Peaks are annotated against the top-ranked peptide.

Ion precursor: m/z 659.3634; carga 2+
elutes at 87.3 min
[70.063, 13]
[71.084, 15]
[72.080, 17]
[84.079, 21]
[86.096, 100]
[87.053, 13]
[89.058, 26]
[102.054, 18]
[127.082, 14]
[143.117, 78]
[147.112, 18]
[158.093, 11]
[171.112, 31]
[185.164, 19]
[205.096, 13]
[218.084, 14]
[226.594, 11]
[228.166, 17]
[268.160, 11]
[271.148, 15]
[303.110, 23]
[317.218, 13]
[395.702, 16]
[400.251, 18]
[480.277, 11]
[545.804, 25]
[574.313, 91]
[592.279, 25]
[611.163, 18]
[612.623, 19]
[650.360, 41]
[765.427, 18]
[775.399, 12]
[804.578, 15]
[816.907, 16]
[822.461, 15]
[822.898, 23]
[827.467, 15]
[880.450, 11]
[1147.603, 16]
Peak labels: y1 +K (147.112); y3 +GI (317.218); y4 +Y (480.277); y6 +WV (765.427); y7 +D (880.450); y9^2+ +PL (545.804); y10 +G (1147.603); y10^2+ (574.313); b2 +GI (171.112); a2 (143.117); precursor-18^2+ (650.360); immonium P (70.063); immonium V (72.080); immonium L/I (86.096)
Putative peptide: GIGPLDWVYGIK (almost certain)
Calculated mass: 1316.7129 Da
Precursor mass error: -0.5 ppm
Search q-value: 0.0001
Protein: non-specific serine/threonine protein kinase (L484_025133, W9RL51)
Residues the ladder does not order: G1-I2, P4-L5, W7-V8, G10-I11

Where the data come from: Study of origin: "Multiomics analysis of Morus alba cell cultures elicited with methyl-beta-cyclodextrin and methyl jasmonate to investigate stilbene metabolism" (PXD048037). The biological source of the sample is Morus alba. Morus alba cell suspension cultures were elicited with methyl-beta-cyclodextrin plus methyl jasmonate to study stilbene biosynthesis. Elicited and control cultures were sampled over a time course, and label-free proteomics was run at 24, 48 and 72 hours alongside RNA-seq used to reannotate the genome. Conditions of this sample: material: suspension culture cells; extract: total protein, phenol extraction, tryptic digest. Proteins were proteolysed with trypsin. The mass spectrometer used was 6550 iFunnel Q-TOF LC/MS, with CID as the fragmentation method.